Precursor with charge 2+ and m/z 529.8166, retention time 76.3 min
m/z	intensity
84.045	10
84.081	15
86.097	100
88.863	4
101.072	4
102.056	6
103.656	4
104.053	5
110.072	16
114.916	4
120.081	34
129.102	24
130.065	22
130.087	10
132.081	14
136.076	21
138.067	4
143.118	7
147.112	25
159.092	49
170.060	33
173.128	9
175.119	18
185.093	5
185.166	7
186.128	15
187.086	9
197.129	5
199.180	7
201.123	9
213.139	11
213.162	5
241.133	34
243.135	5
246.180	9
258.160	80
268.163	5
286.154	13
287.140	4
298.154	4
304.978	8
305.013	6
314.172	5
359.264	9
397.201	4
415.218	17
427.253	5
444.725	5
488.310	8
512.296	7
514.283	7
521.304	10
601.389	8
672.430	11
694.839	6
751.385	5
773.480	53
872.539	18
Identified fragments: Imm-E-H2O (84.045), Imm-K-NH3 (84.081), Imm-L/I (86.097), Imm-E (102.056), y1-H2O (129.102), y1-NH3 (130.087), y1 (147.112), Imm-W (159.092), int(VT-CO) (173.128), int(VT) (201.123), int(LE) (243.135), y2 (246.180), a2 (258.160), b2 (286.154), int(ALE) (314.172), y3 (359.264), int(TALE) (415.218), int(ALEL) (427.253), y4 (488.310), precursor-NH3(2+) (521.304), y5 (601.389), y6 (672.430), y7 (773.480), y8 (872.539)
Likeliest peptide: WVTALELVK
Confidence: firm
Modifications: none
Chemical formula: C51H83N11O13
Precursor mass error: +1.4 ppm
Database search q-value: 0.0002
Precursor neutral mass: 1057.619 Da
Order not fixed by the main ion series: none

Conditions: Proteins were digested with trypsin. Precursors were fragmented using HCD; instrument: Q Exactive HF-X.